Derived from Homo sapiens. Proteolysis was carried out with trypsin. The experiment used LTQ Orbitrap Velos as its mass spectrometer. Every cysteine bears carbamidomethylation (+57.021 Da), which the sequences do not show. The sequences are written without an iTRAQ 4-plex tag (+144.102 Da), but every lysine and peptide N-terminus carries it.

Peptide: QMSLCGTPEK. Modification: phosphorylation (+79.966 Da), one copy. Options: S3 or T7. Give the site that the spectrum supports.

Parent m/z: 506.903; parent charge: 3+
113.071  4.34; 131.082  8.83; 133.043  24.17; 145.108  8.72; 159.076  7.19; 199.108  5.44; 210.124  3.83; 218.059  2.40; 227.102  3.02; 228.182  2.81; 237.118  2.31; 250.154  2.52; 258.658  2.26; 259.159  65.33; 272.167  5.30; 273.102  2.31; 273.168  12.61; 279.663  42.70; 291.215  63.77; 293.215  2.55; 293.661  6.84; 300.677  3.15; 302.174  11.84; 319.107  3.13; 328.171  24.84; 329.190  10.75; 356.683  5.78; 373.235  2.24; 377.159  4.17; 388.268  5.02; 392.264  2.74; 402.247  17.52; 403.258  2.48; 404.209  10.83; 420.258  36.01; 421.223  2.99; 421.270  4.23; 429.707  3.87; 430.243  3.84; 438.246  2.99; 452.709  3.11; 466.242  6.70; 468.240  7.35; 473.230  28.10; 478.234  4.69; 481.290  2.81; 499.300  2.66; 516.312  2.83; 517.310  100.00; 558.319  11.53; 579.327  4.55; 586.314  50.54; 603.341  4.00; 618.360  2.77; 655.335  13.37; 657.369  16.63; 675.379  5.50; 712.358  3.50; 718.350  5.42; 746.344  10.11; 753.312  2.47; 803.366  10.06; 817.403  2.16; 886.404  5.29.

ion(s): y4 at 618.360 and y5 at 675.379 | fits: S3 | does not fit: T7. S3 bears the modification, and the peptide is QMS[Phospho]LCGTPEK.

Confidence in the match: firm
Matched peaks: 131.082 (int(GT-CO)), 133.043 (imm C(cam)), 145.108 (intact tag), 159.076 (int(GT)), 199.108 (int(TP)), 218.059 (int(CG)), 227.102 (int(PE)), 250.154 (y3-H2O 2+), 259.159 (y3 2+), 273.168 (b1), 291.215 (y1), 300.677 (y4-H2O 2+), 319.107 (int(CGT)), 329.190 (y5-H2O 2+), 402.247 (y2-H2O), 404.209 (b2), 420.258 (y2), 466.242 (y7-NH3 2+), 473.230 (b3-H3PO4), 499.300 (y3-H2O), 517.310 (y3), 586.314 (b4-H3PO4), 618.360 (y4), 657.369 (y5-H2O), 675.379 (y5), 746.344 (b5-H3PO4), 803.366 (b6-H3PO4), 817.403 (y6-H2O)